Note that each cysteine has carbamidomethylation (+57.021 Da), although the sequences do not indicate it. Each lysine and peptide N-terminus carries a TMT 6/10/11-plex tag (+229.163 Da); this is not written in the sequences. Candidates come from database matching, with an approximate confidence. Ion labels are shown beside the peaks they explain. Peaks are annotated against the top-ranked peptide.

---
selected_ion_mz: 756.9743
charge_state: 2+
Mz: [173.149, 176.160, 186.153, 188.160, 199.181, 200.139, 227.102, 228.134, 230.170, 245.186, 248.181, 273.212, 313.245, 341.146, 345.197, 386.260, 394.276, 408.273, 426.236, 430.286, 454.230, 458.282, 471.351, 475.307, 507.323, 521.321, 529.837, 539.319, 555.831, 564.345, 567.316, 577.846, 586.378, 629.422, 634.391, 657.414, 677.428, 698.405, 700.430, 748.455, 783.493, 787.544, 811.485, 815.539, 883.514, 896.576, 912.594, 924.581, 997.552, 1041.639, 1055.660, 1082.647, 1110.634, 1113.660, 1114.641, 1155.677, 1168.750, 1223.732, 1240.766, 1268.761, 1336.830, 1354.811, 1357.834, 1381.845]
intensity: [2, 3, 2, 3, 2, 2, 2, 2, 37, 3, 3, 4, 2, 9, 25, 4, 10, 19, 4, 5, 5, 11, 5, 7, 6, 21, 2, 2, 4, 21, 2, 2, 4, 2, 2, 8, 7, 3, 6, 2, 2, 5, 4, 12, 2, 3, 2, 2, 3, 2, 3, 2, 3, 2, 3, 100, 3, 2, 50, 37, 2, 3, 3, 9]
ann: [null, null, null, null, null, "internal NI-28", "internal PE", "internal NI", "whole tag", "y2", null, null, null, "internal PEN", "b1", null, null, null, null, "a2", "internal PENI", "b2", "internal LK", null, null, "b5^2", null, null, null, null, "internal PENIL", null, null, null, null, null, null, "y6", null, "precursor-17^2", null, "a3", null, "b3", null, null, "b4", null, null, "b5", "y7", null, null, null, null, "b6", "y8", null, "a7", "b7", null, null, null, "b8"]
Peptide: DLKPENILL (confidence 0.25); alternatively DLKPENLLL (confidence 0.25); alternatively DIKPENLLL (confidence 0.25); alternatively DLKPENLIL (confidence 0.25)
The I/L forms fit the peaks equally well.

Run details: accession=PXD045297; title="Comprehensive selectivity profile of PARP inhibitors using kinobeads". The sample material stems from Homo sapiens. Experimental condition: material: lysate mix of HEK293, K-562, HepG2 cells and placenta; method: kinobeads pull-down, TMT labelled. The enzyme used for digestion was trypsin.